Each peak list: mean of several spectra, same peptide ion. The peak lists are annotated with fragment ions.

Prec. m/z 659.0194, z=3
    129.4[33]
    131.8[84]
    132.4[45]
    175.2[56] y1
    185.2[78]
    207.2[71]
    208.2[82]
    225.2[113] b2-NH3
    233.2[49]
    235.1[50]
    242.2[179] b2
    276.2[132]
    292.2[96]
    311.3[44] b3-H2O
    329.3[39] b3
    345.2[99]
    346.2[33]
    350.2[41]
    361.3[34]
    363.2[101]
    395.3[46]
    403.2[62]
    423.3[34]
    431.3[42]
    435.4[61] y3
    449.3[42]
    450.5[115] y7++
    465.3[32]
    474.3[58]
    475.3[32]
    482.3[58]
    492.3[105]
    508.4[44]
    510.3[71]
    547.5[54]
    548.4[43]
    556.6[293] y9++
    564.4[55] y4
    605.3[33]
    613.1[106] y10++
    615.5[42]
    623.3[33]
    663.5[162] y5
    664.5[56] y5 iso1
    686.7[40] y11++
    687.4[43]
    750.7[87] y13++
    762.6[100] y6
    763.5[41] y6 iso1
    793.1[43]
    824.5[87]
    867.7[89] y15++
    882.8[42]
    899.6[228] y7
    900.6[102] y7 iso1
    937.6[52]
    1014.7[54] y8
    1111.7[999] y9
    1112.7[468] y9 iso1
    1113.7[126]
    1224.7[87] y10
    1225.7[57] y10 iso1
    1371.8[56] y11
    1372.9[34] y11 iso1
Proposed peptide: LQSFGAFIPDHVVEFIR
ID confidence: very strong, 99%
Modifications: none; Molecular formula: C94H139N23O24; Theoretical neutral mass: 1974.0363 Da; Intensity explained: 62%; Backbone bonds with an ion: 13 of 16; Order not shown by the fragments: L1-Q2, G5-A6, F15-I16

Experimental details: Species of origin: Zea mays. Fragmentation was carried out by HCD. Fragment tolerance: 0.5 m/z.